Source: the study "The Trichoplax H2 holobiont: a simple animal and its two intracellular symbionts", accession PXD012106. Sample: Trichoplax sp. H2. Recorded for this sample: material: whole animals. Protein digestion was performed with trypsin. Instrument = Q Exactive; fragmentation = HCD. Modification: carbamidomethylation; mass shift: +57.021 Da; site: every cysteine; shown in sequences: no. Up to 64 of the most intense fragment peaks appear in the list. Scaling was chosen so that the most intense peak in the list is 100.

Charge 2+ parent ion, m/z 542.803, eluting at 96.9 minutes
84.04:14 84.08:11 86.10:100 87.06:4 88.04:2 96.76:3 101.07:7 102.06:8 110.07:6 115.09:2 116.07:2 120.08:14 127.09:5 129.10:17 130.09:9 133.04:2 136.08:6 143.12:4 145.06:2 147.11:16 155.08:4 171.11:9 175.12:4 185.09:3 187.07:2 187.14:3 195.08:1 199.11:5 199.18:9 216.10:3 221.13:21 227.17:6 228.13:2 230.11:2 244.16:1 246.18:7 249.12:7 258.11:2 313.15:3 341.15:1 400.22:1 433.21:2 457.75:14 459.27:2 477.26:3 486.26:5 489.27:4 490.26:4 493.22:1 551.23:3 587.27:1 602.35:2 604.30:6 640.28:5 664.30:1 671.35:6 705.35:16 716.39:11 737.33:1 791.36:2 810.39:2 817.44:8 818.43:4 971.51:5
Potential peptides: {"IGPTNINEVK": 0.99}
Share of listed intensity explained: 63%
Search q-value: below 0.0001
Order taken from the database: N7-E8
Identified fragments: 86.10 -> Imm-L/I, 129.10 -> y1-H2O, 147.11 -> y1, 84.04 -> Imm-E-H2O, 457.75 -> y8²⁺, 716.39 -> y6, 84.08 -> Imm-K-NH3, 171.11 -> b2, 130.09 -> y1-NH3, 817.44 -> y7, 102.06 -> Imm-E, 246.18 -> y2, 971.51 -> y9, 127.09 -> int(GP-CO), 486.26 -> y9²⁺, 199.11 -> int(PT), 143.12 -> a2, 155.08 -> int(GP), 489.27 -> y4, 87.06 -> Imm-N, 313.15 -> int(PTN), 216.10 -> int(TN), 477.26 -> y9-H2O²⁺, 228.13 -> int(NI), 602.35 -> y5, 400.22 -> y7-H2O²⁺
Likely co-fragmented peptide: TFTTQETITNANSAK, 3+, precursor 542.94. Ions: 249.12 -> b2, 490.26 -> y5, 604.30 -> y6, 705.35 -> y7, 818.43 -> y8